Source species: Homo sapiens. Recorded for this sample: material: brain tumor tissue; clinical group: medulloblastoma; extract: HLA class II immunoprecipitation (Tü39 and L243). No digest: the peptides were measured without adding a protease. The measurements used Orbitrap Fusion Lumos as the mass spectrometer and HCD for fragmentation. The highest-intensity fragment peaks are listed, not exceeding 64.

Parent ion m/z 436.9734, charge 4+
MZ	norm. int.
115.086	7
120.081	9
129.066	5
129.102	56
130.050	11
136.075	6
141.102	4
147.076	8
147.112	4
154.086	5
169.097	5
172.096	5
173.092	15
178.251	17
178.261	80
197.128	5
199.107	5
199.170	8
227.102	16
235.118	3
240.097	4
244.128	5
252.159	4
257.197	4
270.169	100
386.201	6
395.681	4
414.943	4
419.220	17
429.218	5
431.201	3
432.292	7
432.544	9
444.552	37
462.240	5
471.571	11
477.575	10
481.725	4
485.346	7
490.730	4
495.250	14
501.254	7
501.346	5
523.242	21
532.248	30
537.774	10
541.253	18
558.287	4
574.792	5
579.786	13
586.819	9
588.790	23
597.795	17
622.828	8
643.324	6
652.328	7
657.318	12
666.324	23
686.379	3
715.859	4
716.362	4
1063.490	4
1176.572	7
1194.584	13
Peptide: EQGHRAEATTLHVAPQ
Match probability: 0.90
Mods: none; Molecular formula: C73H117N25O25; Precursor mass error: -0.4 ppm; Explained intensity: 34%; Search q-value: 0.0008; Precursor neutral mass: 1743.864 Da; Order taken from the database: E1-T9
Ions assigned: b12³⁺ at 444.552, b10-H2O²⁺ at 532.248, b11-H2O²⁺ at 588.790, b12²⁺ at 666.324, b10²⁺ at 541.253, b11²⁺ at 597.795, y2-NH3 at 227.102, b11 at 1194.584, b12-H2O²⁺ at 657.318, y1-NH3 at 130.050, b13³⁺ at 477.575, y1 at 147.076, b14³⁺ at 501.254, b11-H2O at 1176.572, y1-H2O at 129.066, y2 at 244.128, b13²⁺ 13C at 716.362, b13²⁺ at 715.859, b9²⁺ at 490.730, b10-H2O at 1063.490, b2-H2O at 240.097, b9-H2O²⁺ at 481.725, b7-H2O²⁺ at 395.681, b8-H2O²⁺ at 431.201